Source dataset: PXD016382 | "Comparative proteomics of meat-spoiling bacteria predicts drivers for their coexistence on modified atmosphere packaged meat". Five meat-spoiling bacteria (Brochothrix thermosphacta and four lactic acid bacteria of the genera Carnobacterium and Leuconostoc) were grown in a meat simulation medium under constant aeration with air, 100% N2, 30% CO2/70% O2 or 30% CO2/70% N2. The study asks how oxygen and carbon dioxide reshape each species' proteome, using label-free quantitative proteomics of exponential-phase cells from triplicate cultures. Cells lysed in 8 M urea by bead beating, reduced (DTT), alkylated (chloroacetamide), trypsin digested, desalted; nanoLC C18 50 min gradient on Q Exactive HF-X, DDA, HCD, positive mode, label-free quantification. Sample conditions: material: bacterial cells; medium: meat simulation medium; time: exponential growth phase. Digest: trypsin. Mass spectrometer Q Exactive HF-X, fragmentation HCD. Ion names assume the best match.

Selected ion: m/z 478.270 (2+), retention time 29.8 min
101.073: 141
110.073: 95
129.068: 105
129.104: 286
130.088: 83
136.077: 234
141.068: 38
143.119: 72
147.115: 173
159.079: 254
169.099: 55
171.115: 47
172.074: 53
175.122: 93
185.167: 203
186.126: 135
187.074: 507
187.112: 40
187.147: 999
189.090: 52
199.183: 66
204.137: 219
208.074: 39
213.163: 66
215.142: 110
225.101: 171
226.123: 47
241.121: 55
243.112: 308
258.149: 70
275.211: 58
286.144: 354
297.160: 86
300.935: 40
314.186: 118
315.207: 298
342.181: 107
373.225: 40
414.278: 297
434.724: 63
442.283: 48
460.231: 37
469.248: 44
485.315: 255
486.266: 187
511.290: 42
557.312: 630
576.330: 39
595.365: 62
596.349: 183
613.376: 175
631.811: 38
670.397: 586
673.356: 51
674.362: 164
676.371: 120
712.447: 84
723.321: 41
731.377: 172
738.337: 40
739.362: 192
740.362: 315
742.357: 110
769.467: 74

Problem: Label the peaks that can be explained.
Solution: 129.10 y1-H2O | 130.09 y1-NH3 | 147.12 y1 | 159.08 a2 | 187.07 b2 | 258.15 a3 | 286.14 b3 | 315.21 y3 | 469.25 y5-NH3 | 557.31 y6 | 670.40 y7 | 769.47 y8

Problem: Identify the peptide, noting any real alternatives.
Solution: DAVIAGNPAK
Confidence: 0.99
Likely interfering peptide: AGNVQAPIGK (2+, m/z 477.78): 129.07 b2 | 204.14 y2 | 243.11 b3 | 342.18 b4 | 414.28 y4 | 485.32 y5 | 613.38 y6 | 712.45 y7